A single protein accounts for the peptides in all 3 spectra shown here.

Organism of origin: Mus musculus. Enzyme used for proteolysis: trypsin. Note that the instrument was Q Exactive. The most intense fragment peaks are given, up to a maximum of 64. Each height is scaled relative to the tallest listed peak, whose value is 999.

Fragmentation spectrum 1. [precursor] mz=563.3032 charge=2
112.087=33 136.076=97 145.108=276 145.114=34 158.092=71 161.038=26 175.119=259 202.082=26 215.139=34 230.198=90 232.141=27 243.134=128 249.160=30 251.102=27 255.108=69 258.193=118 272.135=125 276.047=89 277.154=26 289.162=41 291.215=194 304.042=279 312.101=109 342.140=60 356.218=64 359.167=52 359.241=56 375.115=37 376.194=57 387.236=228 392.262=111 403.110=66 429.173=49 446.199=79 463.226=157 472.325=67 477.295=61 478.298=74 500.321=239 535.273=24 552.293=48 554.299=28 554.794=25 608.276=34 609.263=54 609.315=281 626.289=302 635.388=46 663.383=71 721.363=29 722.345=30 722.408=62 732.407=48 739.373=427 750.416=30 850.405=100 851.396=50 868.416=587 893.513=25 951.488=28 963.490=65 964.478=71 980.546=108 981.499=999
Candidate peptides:
#1 [iTRAQ4plex]-LELYSSNR (prob. 0.99)
Peak identities:
112.087  imm R-NH3
136.076  imm Y
145.108  intact tag
158.092  y(1)-NH3
175.119  y(1)
202.082  internal SN
215.139  internal EL-CO
230.198  a(1)
243.134  internal EL
249.160  internal LY-CO
251.102  internal YS
258.193  b(1)
272.135  y(2)-NH3
277.154  internal LY
289.162  y(2)
359.167  y(3)-NH3
359.241  a(2)
376.194  y(3)
387.236  b(2)
446.199  y(4)-NH3
463.226  y(4)
472.325  a(3)
500.321  b(3)
554.299  precursor-H2O++
554.794  precursor-NH3++
608.276  y(5)-H2O
609.263  y(5)-NH3
626.289  y(5)
635.388  a(4)
663.383  b(4)
721.363  y(6)-H2O
722.345  y(6)-NH3
732.407  b(5)-H2O
739.373  y(6)
750.416  b(5)
850.405  y(7)-H2O
851.396  y(7)-NH3
868.416  y(7)
951.488  b(7)

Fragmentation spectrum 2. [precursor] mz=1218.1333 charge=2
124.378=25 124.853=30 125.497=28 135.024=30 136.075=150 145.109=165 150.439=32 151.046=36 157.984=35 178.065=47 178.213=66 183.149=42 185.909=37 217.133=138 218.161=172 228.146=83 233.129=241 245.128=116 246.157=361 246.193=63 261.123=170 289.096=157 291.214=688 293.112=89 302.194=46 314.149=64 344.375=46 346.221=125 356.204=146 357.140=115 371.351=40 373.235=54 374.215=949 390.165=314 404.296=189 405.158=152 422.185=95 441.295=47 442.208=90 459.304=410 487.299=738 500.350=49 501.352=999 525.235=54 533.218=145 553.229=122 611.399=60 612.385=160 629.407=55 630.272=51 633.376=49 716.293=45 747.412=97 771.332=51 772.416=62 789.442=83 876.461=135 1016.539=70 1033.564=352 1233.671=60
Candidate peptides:
#1 [iTRAQ4plex]-TQLPYEYYSLPFC[Carbamidomethyl]QPIK[iTRAQ4plex] (prob. 0.99)
Peak identities:
136.075  imm Y
145.109  intact tag
217.133  internal PF-CO
218.161  a(1)
233.129  internal PY-CO
245.128  internal PF
246.157  b(1)
261.123  internal PY
289.096  internal C[Carbamidomethyl]Q
291.214  y(1)
293.112  internal YE
346.221  a(2)
356.204  b(2)-H2O
374.215  b(2)
390.165  internal PYE
404.296  y(2)
405.158  internal PFC[Carbamidomethyl]
459.304  a(3)
487.299  b(3)
501.352  y(3)
533.218  internal PFC[Carbamidomethyl]Q
553.229  internal PYEY
611.399  y(4)-H2O
612.385  y(4)-NH3
629.407  y(4)
630.272  internal PFC[Carbamidomethyl]QP
716.293  internal PYEYY
747.412  b(5)
772.416  y(5)-NH3
789.442  y(5)
876.461  b(6)
1016.539  y(7)-NH3
1033.564  y(7)
1233.671  y(9)

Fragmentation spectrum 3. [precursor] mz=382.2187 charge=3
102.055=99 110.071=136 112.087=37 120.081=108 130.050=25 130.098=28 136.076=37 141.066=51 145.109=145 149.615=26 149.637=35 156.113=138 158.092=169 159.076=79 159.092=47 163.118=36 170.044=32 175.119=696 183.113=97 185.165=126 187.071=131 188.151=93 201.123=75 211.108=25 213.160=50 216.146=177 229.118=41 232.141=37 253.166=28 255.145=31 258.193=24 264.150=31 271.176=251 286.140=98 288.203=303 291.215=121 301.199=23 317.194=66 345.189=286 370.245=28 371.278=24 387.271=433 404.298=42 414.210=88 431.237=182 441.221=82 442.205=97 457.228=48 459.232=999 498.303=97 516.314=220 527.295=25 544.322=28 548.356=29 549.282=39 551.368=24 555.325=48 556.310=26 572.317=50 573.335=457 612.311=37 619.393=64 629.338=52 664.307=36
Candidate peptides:
#1 [iTRAQ4plex]-AENLGEVLR (prob. 0.99)
Peak identities:
102.055  imm E
112.087  imm R-NH3
145.109  intact tag
158.092  y(1)-NH3
159.076  internal GE-CO
175.119  y(1)
185.165  internal VL-CO
187.071  internal GE
188.151  a(1)
201.123  internal EV-CO
211.108  internal EV-H2O
213.160  internal VL
216.146  b(1)
229.118  internal EV
271.176  y(2)-NH3
286.140  internal GEV
288.203  y(2)
317.194  a(2)
345.189  b(2)
370.245  y(3)-NH3
387.271  y(3)
431.237  a(3)
441.221  b(3)-H2O
442.205  b(3)-NH3
459.232  b(3)
498.303  y(4)-H2O
516.314  y(4)
544.322  a(4)
555.325  y(5)-H2O
556.310  y(5)-NH3
572.317  b(4)
573.335  y(5)
612.311  b(5)-NH3
629.338  b(5)

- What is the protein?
  Transmembrane 9 superfamily member 4 (Tm9sf4, Q8BH24).

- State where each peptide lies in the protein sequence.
  TQLPYEYYSLPFCQPIK (52-68), AENLGEVLR (73-81), LELYSSNR (144-151).

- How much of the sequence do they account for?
  The covered part amounts to 34 of 643 residues (5%).